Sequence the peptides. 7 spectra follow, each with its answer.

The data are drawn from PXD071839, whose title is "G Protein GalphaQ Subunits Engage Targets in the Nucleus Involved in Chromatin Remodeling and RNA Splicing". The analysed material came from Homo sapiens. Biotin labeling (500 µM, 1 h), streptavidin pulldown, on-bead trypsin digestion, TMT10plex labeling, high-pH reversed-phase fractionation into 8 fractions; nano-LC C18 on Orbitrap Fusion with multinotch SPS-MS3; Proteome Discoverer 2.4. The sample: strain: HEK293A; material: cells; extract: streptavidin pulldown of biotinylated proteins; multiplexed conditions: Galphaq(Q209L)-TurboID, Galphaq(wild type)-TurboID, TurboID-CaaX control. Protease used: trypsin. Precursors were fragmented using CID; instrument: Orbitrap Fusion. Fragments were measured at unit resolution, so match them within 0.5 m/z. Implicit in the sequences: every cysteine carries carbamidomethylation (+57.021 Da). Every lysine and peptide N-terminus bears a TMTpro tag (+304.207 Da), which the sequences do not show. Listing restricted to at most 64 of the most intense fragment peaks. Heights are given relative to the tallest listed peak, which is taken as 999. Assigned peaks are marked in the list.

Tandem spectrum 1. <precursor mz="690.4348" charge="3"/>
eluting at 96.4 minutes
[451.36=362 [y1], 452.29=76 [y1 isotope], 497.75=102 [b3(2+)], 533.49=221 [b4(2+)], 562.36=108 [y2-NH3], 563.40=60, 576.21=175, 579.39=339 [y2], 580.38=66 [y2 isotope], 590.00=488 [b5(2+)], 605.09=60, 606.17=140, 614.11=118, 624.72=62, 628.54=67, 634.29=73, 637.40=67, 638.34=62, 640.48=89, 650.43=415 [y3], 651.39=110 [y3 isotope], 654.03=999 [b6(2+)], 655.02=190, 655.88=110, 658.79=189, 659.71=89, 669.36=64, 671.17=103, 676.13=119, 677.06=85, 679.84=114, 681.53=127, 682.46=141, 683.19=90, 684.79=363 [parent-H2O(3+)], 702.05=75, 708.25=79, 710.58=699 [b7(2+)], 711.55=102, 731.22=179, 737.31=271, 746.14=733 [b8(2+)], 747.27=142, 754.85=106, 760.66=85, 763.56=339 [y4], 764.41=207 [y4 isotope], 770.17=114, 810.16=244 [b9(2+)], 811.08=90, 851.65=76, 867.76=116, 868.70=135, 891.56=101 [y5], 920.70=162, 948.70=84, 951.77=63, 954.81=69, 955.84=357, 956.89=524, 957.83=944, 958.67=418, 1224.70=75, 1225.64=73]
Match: KEQALQLAQK
Conf.: near certain, 99%
Next best: -
Monoisotopic mass: 2068.2826 Da | Mass error: -0.0 ppm | Cleavages seen: 7 of 9 | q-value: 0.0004 | Protein match: Succinate--CoA ligase [ADP-forming] subunit beta, mitochondrial (SUCLA2, Q9P2R7) | Taxon: Homo sapiens | Neutral mass: 2068.283 Da | Stretches of unproven order: K1-Q3

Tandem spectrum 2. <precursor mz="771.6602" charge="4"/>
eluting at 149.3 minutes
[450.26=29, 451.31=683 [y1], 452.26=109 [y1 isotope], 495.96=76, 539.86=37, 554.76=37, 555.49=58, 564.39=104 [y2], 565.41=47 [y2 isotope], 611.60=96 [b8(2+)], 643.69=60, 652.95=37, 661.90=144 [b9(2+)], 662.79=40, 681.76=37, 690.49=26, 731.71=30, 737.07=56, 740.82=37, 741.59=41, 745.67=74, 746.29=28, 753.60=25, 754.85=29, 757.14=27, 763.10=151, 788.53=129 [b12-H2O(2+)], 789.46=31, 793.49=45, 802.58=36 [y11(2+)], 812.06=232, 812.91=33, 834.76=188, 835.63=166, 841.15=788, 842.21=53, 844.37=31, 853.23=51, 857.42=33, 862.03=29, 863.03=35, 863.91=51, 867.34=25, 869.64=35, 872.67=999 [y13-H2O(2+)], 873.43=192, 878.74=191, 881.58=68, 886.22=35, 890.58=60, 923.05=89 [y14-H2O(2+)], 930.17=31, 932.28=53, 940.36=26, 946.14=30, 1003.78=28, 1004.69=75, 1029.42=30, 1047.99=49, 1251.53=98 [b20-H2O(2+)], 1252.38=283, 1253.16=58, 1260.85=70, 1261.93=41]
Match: DMDLTEVITGTLWNLSSHDSIK
Conf.: very likely, 90%
Next best: -
Monoisotopic mass: 3082.6142 Da | Mass error: -0.8 ppm | Cleavages seen: 5 of 21 | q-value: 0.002 | Protein match: Catenin delta-1 (CTNND1, O60716) | Taxon: Homo sapiens | Neutral mass: 3082.612 Da | Stretches of unproven order: D1-I8, G10-T11, L12-S20

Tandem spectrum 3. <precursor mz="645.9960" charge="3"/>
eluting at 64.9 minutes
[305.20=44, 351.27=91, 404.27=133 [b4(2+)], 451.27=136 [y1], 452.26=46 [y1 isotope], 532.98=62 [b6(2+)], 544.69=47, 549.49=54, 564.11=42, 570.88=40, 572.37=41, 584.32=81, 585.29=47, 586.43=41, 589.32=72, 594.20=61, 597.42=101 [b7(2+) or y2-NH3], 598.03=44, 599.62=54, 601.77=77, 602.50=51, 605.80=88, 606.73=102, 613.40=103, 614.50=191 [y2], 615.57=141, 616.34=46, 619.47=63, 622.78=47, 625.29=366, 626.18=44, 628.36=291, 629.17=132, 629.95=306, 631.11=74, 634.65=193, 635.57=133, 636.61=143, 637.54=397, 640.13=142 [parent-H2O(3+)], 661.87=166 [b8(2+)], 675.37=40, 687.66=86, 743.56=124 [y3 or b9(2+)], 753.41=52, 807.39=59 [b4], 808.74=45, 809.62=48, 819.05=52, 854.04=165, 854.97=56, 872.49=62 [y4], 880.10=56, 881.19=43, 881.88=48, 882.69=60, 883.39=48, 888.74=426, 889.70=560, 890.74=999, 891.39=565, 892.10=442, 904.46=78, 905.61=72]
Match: ACRDQEEEYK
Conf.: very likely, 90%
Next best: -
Monoisotopic mass: 1934.9653 Da | Mass error: +0.4 ppm | Cleavages seen: 4 of 9 | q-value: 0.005 | Protein match: Keratin, type II cytoskeletal 78 (KRT78, Q8N1N4) | Taxon: Homo sapiens | Neutral mass: 1934.966 Da | Stretches of unproven order: A1-D4, Q5-E6

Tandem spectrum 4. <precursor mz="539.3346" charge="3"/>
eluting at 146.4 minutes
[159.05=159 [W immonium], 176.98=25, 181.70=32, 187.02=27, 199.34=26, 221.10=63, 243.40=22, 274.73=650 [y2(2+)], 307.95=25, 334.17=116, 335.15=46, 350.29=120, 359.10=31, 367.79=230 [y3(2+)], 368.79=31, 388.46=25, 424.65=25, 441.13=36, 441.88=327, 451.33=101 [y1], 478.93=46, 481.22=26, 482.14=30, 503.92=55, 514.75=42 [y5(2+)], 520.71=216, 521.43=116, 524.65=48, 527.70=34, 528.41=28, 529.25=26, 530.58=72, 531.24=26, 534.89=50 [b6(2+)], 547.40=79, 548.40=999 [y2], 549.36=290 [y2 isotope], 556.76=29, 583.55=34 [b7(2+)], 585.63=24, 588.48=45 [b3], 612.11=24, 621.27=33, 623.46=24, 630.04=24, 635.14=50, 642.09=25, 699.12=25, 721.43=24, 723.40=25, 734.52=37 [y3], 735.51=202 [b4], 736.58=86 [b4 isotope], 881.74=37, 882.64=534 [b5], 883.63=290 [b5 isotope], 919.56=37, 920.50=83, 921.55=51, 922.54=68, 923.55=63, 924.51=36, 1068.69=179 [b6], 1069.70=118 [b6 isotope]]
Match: IGLFFWPK
Conf.: near certain, 99%
Next best: -
Monoisotopic mass: 1614.9783 Da | Mass error: +2.3 ppm | Cleavages seen: 5 of 7 | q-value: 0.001 | Neutral mass: 1614.982 Da | Stretches of unproven order: I1-L3

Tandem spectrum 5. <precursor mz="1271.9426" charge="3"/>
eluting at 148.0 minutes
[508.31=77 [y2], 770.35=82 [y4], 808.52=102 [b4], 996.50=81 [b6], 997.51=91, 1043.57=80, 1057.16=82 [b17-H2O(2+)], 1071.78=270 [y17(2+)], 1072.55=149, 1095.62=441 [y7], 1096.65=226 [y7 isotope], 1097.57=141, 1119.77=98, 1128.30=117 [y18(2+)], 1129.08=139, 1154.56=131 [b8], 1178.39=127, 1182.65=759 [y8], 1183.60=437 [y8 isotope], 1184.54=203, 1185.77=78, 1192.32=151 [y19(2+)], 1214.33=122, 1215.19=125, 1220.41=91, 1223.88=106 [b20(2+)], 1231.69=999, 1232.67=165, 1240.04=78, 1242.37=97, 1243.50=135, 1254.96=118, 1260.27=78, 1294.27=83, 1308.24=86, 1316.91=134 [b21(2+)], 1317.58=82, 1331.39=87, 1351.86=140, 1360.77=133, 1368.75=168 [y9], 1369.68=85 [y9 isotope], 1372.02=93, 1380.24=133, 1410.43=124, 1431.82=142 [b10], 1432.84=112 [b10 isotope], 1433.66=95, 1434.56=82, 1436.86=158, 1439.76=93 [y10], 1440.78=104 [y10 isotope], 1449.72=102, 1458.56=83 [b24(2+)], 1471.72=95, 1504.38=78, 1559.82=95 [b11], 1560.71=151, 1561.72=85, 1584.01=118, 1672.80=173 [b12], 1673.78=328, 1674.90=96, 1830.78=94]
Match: VFAWGMGTNYQLGTGQDEDAWSPVEMMGK
Conf.: very likely, 90%
Next best: -
Monoisotopic mass: 3812.8134 Da | Mass error: -1.9 ppm | Cleavages seen: 13 of 28 | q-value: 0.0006 | Protein match: Regulator of chromosome condensation (RCC1, P18754) | Taxon: Homo sapiens | Neutral mass: 3812.806 Da | Stretches of unproven order: V1-W4, G5-M6, G7-T8, N9-Y10, G13-D19, P23-V24, G28-K29

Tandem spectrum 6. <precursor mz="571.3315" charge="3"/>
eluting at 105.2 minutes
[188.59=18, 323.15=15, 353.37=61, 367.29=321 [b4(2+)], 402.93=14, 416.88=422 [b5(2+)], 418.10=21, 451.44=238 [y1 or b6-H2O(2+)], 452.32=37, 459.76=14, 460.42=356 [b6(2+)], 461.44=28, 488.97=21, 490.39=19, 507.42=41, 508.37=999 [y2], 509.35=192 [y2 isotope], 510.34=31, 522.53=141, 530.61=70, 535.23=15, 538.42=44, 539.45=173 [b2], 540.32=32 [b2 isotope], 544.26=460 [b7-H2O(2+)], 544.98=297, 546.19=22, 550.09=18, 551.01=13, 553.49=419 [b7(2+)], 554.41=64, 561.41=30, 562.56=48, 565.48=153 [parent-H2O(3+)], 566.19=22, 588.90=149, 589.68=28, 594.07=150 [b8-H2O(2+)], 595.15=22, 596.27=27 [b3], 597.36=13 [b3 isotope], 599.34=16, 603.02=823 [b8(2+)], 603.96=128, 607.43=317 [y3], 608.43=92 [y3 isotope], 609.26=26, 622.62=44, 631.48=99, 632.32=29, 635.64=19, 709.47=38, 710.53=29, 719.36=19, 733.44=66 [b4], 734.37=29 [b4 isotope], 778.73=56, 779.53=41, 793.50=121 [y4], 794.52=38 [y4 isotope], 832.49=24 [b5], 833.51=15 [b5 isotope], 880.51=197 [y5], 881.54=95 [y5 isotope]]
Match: FSGHVSWVGK
Conf.: near certain, 99%
Next best: -
Monoisotopic mass: 1710.9703 Da | Mass error: +1.4 ppm | Cleavages seen: 7 of 9 | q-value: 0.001 | Protein match: Acyl-coenzyme A thioesterase 9, mitochondrial (ACOT9, Q9Y305) | Taxon: Homo sapiens | Neutral mass: 1710.973 Da | Stretches of unproven order: F1-S2, G9-K10

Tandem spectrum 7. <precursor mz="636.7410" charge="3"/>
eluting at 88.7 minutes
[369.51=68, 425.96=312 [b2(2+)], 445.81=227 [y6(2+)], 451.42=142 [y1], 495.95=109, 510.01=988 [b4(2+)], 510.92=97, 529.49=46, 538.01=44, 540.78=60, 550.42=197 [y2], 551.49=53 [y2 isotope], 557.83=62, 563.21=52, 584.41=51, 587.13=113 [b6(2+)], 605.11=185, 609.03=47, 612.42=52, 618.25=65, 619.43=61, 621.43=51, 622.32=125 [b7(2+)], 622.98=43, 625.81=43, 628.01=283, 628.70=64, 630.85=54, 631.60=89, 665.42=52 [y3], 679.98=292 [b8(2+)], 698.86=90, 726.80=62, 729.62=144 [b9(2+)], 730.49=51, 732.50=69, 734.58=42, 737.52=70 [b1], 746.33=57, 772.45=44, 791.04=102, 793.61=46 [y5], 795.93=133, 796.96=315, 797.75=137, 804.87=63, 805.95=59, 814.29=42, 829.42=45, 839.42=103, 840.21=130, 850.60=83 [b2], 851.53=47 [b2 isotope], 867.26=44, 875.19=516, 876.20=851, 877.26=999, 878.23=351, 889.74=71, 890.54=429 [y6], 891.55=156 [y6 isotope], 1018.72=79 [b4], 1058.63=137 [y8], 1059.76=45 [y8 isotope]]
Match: KLPAPGADVK
Conf.: near certain, 99%
Next best: -
Monoisotopic mass: 1907.2026 Da | Mass error: -0.7 ppm | Cleavages seen: 8 of 9 | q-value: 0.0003 | Protein match: Histone-lysine N-methyltransferase EHMT1 (EHMT1, Q9H9B1) | Taxon: Homo sapiens | Neutral mass: 1907.201 Da | Stretches of unproven order: P3-A4